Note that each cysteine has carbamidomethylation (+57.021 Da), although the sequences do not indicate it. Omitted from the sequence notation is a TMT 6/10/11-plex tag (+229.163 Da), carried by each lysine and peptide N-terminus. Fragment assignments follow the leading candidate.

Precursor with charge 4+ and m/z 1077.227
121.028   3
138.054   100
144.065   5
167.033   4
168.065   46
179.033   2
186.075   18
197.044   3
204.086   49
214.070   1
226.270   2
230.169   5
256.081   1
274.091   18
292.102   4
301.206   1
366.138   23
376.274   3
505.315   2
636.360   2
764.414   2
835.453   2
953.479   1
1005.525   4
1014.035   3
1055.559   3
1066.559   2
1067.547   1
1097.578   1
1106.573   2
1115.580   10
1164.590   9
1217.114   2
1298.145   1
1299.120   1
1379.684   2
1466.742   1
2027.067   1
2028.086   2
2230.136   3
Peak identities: 376.274 (y_1); 505.315 (y_2); 636.360 (y_3); 764.414 (y_4); 835.453 (y_5); 1067.547 (y_7); 1164.590 (y_8); 301.206 (b_1); 138.054 (oxonium HexNAc fragment); 144.065 (oxonium HexNAc fragment); 168.065 (oxonium HexNAc-2H2O); 186.075 (oxonium HexNAc-H2O); 204.086 (oxonium HexNAc); 274.091 (oxonium NeuAc-H2O); 292.102 (oxonium NeuAc); 366.138 (oxonium HexHexNAc); 1014.035 (Y0^2); 1115.580 (Y1^2); 1217.114 (Y2^2); 1298.145 (Y3^2); 2027.067 (Y0); 2230.136 (Y1); 230.169 (cleaved tag); 2028.086 (Y0 M+1)
Rank 1: AFN[+2278.8092]STLPTMAQMEK 0.90
Mods: an N-glycan of composition HexNAc5Hex6NeuAc1 on N3; Calculated mass: 4304.8725 Da; Intensity explained: 90%; Backbone bonds with an ion: 8 of 13; From protein: CD44 antigen (CD44, P16070); Position in protein: 55-68; Measured neutral mass: 4304.879 Da; Order not shown by the fragments: F2-L6, T8-M9

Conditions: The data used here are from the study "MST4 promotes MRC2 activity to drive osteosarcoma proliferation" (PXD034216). The sample was sourced from Homo sapiens. Sample conditions: strain: SaOS-2; material: osteosarcoma cells; tmt mix: MST4 overexpression and empty vector control, three replicates each. The digesting enzyme was trypsin. Measured on Orbitrap Fusion (HCD).